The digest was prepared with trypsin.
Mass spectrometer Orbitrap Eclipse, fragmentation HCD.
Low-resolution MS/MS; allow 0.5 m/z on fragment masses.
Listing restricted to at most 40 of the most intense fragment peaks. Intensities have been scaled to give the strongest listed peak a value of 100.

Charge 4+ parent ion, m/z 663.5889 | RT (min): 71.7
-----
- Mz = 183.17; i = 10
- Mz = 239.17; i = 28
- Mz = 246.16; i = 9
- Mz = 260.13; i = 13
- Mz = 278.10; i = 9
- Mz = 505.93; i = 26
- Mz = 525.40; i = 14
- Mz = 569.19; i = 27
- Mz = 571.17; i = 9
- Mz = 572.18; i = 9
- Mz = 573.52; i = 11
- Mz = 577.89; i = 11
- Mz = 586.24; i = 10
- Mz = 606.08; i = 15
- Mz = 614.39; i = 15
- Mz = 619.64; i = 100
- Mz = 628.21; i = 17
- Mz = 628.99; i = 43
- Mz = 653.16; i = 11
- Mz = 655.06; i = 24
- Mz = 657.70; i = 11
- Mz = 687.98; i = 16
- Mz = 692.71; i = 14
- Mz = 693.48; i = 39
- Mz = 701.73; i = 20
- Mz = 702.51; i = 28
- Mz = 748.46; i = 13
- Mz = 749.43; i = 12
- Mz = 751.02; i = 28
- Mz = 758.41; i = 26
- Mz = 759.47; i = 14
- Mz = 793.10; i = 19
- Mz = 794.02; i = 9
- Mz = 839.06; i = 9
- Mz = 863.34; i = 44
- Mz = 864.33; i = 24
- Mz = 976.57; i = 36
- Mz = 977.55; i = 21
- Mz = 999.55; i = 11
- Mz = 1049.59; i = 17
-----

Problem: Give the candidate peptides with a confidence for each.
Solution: THPVHPELVSGTFLC[Carbamidomethyl]LDC[Carbamidomethyl]QTVIK
How sure: firm, 99%

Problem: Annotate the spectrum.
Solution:
  239.17 b2
  260.13 y2
  572.18 b5
  577.89 b11²⁺
  619.64 b12-H2O²⁺
  748.46 y6
  758.41 b14²⁺
  863.34 y7
  864.33 y7 isotope
  976.57 y8
  977.55 y8 isotope

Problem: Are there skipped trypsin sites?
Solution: It has none.

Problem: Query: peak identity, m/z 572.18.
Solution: Peak m/z 572.18 -> b5: the first 5 residues (THPVH), charge 1+.

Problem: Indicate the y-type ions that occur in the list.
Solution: y2, y6, y7 and y8.

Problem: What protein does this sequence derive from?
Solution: DNA replication licensing factor MCM6 (Mcm6, P97311), residues 144 to 166.